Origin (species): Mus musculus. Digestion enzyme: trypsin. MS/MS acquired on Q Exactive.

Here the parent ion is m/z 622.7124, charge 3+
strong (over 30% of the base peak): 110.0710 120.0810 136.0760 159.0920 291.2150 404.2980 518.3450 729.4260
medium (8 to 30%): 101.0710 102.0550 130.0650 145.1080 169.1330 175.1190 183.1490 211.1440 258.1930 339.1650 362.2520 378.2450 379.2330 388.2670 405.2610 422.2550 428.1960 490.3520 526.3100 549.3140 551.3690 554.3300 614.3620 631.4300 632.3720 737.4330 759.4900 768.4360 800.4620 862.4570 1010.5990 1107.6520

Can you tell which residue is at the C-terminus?
R, arginine.

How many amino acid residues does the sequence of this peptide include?
Length: 16 residues.

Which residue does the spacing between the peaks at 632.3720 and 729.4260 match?
The spacing of 97.0540 matches proline (P), whose residue mass is 97.0528.

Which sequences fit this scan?
* (+144.10)-LFLLQPPLAPSGLSLR (confident, 99%)

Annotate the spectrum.
120.0810 → imm(F)
729.4260 → y7
518.3450 → b3
175.1190 → y1
145.1080 → whole tag
631.4300 → b4
800.4620 → y8
405.2610 → b2
759.4900 → b5
1010.5990 → y10
183.1490 → int. PL-28
632.3720 → y6
379.2330 → int. PPLA
211.1440 → int. PL
258.1930 → b1
614.3620 → y6-18
101.0710 → imm(Q)
490.3520 → a3
1107.6520 → y11
554.3300 → y11^2

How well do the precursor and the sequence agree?
Expected m/z 622.7160; deviation -5.7 ppm.

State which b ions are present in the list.
b1, b2, b3, b4 and b5.

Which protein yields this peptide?
Rhomboid domain-containing protein 2 (Rhbdd2, Q8VEK2), residues 36 to 51.

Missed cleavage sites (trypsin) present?
No, none.